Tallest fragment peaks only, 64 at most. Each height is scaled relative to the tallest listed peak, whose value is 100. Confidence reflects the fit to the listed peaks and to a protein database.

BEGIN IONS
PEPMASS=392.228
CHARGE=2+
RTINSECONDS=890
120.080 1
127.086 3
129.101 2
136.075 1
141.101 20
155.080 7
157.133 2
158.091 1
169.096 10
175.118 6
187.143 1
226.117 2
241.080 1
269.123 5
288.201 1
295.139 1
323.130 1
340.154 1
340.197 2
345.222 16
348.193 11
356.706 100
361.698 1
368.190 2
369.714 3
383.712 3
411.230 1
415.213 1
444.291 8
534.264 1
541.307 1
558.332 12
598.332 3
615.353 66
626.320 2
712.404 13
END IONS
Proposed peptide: APGNVGLR
Est. probability: 99%
Mods: none
Calculated mass: 782.4399 Da
Explained intensity: 93%
Backbone bonds with an ion: 7 of 7
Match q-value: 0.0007
Residues the ladder does not order: none
Annotation: [(175.118, "y1+"), (288.201, "y2+"), (345.222, "y3+"), (444.291, "y4+"), (558.332, "y5+"), (615.353, "y6+"), (712.404, "y7+"), (356.706, "y7++"), (169.096, "b2+"), (226.117, "b3+"), (158.091, "y1-NH3+"), (541.307, "y5-NH3+"), (598.332, "y6-NH3+"), (348.193, "y7-NH3++"), (323.130, "b4-NH3+"), (141.101, "a2+"), (383.712, "p-NH3++"), (127.086, "PG-CO internal"), (155.080, "PG internal"), (269.123, "PGN internal"), (368.190, "PGNV internal")]

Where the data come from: For digestion, trypsin was used. Spectra were acquired by HCD fragmentation; the instrument was Orbitrap Exploris 480.